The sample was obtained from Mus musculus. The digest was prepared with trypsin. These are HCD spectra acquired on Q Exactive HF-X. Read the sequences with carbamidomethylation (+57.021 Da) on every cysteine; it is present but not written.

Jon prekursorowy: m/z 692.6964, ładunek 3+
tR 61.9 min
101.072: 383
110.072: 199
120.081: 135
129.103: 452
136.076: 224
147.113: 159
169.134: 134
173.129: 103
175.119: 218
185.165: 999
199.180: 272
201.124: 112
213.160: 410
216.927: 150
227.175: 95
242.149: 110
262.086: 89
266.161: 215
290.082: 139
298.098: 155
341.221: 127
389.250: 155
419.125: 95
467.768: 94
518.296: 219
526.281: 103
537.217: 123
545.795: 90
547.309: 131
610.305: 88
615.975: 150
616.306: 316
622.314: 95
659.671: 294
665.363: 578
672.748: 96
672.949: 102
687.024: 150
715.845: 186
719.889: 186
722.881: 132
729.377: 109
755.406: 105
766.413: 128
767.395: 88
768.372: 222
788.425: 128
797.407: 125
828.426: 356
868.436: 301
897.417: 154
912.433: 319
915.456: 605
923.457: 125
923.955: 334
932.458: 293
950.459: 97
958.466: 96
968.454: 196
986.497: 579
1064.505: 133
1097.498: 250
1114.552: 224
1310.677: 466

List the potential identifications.
VLQCHKPVQASYFETLR
Estimated probability: 99%

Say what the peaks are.
175.119: y1 +R, 389.250: y3 +TL, 518.296: y4 +E, 665.363: y5 +F, 828.426: y6 +Y, 915.456: y7 +S, 986.497: y8 +A, 1114.552: y9 +Q, 1310.677: y11 +PV, 719.889: y12^2+ +K, 788.425: y13^2+ +H, 868.436: y14^2+ +C, 932.458: y15^2+ +Q, 659.671: y16^3+ +L, 213.160: b2 +VL, 341.221: b3 +Q, 766.413: b6 +CHK, 545.795: b9^2+ +PVQ, 923.457: y15-H2O^2+, 923.955: y15-NH3^2+, 185.165: a2, 687.024: prec-NH3^3+, 242.149: int LQ, 266.161: int HK, 298.098: int CH, 101.072: immonium Q, 110.072: immonium H, 120.081: immonium F, 136.076: immonium Y